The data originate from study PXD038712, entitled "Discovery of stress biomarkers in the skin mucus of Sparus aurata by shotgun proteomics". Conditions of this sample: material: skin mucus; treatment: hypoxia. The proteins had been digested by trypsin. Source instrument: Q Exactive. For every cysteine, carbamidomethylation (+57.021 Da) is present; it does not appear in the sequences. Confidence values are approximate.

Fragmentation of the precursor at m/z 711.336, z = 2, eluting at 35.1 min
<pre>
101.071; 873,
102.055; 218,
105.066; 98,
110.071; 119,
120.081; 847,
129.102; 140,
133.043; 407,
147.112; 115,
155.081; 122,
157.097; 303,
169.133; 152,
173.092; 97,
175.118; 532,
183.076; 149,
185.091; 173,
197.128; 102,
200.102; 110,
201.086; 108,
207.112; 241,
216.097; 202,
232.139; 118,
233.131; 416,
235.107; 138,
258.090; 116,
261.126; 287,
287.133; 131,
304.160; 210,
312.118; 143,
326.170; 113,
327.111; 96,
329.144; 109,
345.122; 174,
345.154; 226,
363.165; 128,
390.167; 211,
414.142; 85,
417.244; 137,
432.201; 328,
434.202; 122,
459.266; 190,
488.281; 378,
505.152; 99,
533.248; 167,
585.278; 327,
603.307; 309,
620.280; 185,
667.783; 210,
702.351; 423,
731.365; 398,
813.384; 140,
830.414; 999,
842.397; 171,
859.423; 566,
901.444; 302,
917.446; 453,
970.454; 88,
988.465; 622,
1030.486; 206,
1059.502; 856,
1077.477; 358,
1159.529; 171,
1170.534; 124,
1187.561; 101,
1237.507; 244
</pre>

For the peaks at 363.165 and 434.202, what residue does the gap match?
Spacing 71.037 -> alanine (A), residue mass 71.037.

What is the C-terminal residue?
Arginine (R).

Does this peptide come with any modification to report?
None to report.

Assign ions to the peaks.
175.118  y1
304.160  y2
417.244  y3
488.281  y4
603.307  y5
731.365  y6
859.423  y7
988.465  y8
1059.502  y9
1187.561  y10
235.107  b2
363.165  b3
434.202  b4
287.133  y2-17
842.397  y7-17
970.454  y8-18
1170.534  y10-17
585.278  y10-18(2+)
345.154  b3-18
207.112  a2
173.092  int. AE-28
183.076  int. AE-18
200.102  int. QA
201.086  int. AE
216.097  int. SQ
329.144  int. QAE
101.071  Q immonium
102.055  E immonium
120.081  F immonium

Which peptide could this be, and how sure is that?
- FSQAEQQDALER (0.99)
Apparently also in the isolation window: SPCCSPLSTPCR [z=2] - b2 185.091, b3 345.122, y3 432.201, b4 505.152, y4 533.248, y5 620.280, y7 830.414, y8 917.446, y9 1077.477, y10 1237.507